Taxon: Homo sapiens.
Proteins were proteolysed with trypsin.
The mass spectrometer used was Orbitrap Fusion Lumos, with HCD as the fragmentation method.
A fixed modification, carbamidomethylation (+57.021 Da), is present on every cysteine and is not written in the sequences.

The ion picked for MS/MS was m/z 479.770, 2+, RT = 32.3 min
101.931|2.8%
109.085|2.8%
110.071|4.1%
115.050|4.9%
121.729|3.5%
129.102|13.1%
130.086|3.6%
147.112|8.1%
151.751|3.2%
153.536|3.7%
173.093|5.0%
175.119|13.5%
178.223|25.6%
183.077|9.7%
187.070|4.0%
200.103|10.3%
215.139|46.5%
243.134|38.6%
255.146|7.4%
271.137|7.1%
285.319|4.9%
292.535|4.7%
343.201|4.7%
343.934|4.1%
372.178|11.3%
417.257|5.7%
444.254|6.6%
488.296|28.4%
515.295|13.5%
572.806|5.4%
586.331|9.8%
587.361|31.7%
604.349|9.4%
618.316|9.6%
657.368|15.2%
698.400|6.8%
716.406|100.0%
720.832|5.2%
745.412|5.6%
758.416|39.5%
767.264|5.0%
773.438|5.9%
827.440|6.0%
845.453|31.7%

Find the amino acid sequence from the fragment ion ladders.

The uncharged mass of the precursor at m/z 479.770 (2+) is 957.525 Da.

The y ladder begins at 19.018 (water plus a proton) and is read from the C-terminus:
y1 175.119: +156.101 = R
y? 417.257: +242.138 = perhaps E + L/I, or K + N (order unknown)
y? 488.296: +71.039 = A
y? 587.361: +99.065 = V
y? 716.406: +129.045 = E
y? 845.453: +129.047 = E
The whole peptide (MH+) lies 113.08 above the last y ion, matching L/I

b series, N-terminal residue first, counted from a proton (1.007):
b2 243.134: +242.127 = perhaps E + L/I, or K + N (order unknown)
b3 372.178: +129.044 = E

Putting the steps together: LEEVA(242.138 Da)R. This is not a full sequence. Mass does not tell L from I, so L stands for either.

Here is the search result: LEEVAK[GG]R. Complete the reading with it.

242.138 = K[GG] (calculated 242.138)
Calculated mass 957.524 Da; observed 957.525 Da.

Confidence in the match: 0.99
Ions assigned: y5 at 716.406, a2 at 215.139, b2 at 243.134, y6 at 845.453, y4 at 587.361, y3 at 488.296, y1 at 175.119, b3 at 372.178, y5-H2O at 698.400, y6-H2O at 827.440, y2 at 417.257